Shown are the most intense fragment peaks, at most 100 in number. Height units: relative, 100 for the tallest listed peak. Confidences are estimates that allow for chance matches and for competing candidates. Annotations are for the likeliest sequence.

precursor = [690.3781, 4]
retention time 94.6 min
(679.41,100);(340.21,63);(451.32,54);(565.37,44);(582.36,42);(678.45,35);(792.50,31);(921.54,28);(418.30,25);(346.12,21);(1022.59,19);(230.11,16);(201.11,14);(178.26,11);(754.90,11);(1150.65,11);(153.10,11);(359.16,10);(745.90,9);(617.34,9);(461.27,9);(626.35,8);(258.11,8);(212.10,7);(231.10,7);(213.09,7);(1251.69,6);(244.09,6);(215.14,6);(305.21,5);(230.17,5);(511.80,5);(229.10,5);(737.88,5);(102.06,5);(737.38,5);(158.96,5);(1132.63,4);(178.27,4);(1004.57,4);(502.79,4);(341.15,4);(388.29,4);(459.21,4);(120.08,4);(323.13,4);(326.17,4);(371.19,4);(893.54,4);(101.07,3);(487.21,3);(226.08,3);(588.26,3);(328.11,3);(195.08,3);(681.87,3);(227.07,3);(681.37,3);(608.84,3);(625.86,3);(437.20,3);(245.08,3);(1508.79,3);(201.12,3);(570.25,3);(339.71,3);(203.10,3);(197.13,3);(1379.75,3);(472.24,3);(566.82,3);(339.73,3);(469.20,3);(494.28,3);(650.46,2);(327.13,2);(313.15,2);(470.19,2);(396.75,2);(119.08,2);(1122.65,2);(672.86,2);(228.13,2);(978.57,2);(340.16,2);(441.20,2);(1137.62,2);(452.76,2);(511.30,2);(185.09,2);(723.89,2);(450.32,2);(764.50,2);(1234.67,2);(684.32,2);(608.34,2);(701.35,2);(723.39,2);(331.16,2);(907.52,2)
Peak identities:
m/z 451.32: y1 +K(tmtpro)
m/z 582.36: y2 +M
m/z 679.41: y3 +P
m/z 340.21: y3^2
m/z 396.75: y4^2 +I
m/z 907.52: y5 +D
m/z 1137.62: y7 +TE
m/z 625.86: y8^2 +I
m/z 418.30: b1 +(tmtpro)-L
m/z 565.37: b2 +F
m/z 678.45: b3 +L
m/z 792.50: b4 +N
m/z 921.54: b5 +E
m/z 1022.59: b6 +T
m/z 1150.65: b7 +Q
m/z 1251.69: b8 +T
m/z 1379.75: b9 +Q
m/z 1508.79: b10 +E
m/z 617.34: y8-NH3^2
m/z 681.37: y9-H2O^2
m/z 745.90: y10-NH3^2
m/z 1004.57: b6-H2O
m/z 1132.63: b7-H2O
m/z 1234.67: b8-NH3
m/z 650.46: a3
m/z 764.50: a4
m/z 893.54: a5
m/z 1122.65: a7
m/z 197.13: IT-H2O internal
m/z 201.11: PM-CO internal
m/z 203.10: ET-CO internal
m/z 212.10: TQ-H2O internal
m/z 213.09: ET-H2O internal
m/z 215.14: IT internal
m/z 226.08: NE-H2O internal
m/z 227.07: ED-H2O internal
m/z 228.13: LN internal
m/z 229.10: PM internal
m/z 230.11: TQ internal
m/z 231.10: ET internal
m/z 244.09: NE internal
m/z 245.08: ED internal
m/z 258.11: QE internal
m/z 313.15: TQT-H2O internal
m/z 326.17: DIP internal
m/z 328.11: TED-H2O internal
m/z 331.16: TQT internal
m/z 341.15: ETQ-H2O internal
m/z 346.12: TED internal
m/z 359.16: ETQ internal
m/z 371.19: QEI internal
m/z 459.21: ITED internal
m/z 472.24: TQEI internal
m/z 487.21: QTQE internal
m/z 101.07: immonium Q
m/z 102.06: immonium E
m/z 120.08: immonium F
m/z 305.21: intact tag
m/z 681.87: y9-H2O^2 iso1
Likeliest peptide: (tmtpro)-LFLNETQTQEITEDIPMK(tmtpro) (99%)
PTMs: a TMTpro tag on the N-terminus and a TMTpro tag on K18; Elemental formula: C110[13C]14H202N24[15N]4O39S; Calculated mass: 2757.4756 Da; Precursor error: +2.8 ppm; Matched intensity: 81%; Taxon: Mus musculus; Neutral mass: 2757.483 Da; Order not fixed by the main ion series: T12-E13

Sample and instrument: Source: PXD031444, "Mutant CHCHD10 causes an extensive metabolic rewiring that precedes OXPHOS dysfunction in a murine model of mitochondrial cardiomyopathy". The sample was prepared from Mus musculus. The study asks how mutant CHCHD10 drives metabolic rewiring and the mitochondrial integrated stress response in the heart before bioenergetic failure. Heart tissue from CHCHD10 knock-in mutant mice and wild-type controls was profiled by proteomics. The sample: material: heart. For digestion, trypsin was used. Peptides were fragmented with HCD and the spectra were recorded on Orbitrap Fusion Lumos.